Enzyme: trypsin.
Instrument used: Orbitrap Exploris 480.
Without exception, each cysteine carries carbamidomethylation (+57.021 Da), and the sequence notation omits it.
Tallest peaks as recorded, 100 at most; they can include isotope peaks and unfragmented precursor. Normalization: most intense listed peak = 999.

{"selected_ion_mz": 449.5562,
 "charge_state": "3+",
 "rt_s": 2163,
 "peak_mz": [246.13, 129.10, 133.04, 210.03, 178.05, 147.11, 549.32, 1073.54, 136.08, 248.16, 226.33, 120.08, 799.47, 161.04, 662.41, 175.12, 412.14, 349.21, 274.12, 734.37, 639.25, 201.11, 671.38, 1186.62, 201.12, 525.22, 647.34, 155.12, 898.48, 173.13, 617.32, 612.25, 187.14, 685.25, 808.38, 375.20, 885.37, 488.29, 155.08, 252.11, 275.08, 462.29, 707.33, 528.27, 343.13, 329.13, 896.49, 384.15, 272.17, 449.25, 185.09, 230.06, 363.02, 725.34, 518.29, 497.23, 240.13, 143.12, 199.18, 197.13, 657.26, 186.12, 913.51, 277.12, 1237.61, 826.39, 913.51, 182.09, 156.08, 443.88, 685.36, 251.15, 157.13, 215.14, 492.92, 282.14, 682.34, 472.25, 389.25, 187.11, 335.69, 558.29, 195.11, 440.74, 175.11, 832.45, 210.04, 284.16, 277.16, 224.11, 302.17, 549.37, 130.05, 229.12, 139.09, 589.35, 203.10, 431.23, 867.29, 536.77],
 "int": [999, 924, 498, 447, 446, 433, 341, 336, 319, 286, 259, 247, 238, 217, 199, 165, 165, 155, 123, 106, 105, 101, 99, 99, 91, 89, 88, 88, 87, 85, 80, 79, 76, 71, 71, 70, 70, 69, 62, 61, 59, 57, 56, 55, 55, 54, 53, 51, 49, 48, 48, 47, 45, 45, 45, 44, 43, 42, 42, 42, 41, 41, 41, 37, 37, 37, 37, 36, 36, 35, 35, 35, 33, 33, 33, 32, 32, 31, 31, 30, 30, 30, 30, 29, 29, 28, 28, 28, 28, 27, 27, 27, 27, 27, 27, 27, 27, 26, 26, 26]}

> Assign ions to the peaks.
147.11 -> y1; 248.16 -> y2; 349.21 -> y3; 175.11 -> y3²⁺; 462.29 -> y4; 549.32 -> y5; 662.41 -> y6; 799.47 -> y7; 913.51 -> y8; 1073.54 -> y9; 1186.62 -> y10; 274.12 -> b2; 685.25 -> b5; 343.13 -> b5²⁺; 885.37 -> b7; 129.10 -> y1-H2O; 896.49 -> y8-NH3; 528.27 -> y9-H2O²⁺; 133.04 -> a1; 246.13 -> a2; 657.26 -> a5; 443.88 -> p-NH3³⁺; 284.16 -> internal SLT-H2O; 302.17 -> internal SLT; 412.14 -> internal CNH; 525.22 -> internal ICNH

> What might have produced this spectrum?
CICNHLSLTTK (prob. 0.99)

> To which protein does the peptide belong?
Secernin-1 (Scrn1, Q6AY84), residues 186 to 196.

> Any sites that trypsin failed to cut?
Missed sites: 0.